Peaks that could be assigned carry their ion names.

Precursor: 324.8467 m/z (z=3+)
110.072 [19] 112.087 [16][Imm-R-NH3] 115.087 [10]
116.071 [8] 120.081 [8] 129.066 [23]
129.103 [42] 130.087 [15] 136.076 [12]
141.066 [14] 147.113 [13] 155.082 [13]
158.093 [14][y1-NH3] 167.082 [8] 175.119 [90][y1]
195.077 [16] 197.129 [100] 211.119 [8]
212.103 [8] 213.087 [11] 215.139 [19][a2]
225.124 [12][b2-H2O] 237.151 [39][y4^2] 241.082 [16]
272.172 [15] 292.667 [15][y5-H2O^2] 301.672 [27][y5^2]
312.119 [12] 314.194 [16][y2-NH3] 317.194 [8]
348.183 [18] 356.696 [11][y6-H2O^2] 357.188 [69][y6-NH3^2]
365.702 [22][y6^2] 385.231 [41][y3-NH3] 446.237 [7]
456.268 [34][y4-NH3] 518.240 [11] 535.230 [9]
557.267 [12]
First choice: ELQEAARR
Probability correct: 0.99
Mods: none
Molecular formula: C39H69N15O14
Theoretical neutral mass: 971.5148 Da
Explained intensity: 49%
Bond coverage: 4 of 7
Organism: Mus musculus
Measured neutral mass: 971.518 Da

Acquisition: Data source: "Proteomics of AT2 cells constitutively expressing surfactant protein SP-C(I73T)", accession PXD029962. Organism(s): Mus musculus. The peptides result from digestion with trypsin. Fragment spectra were generated by HCD and measured on Q Exactive HF.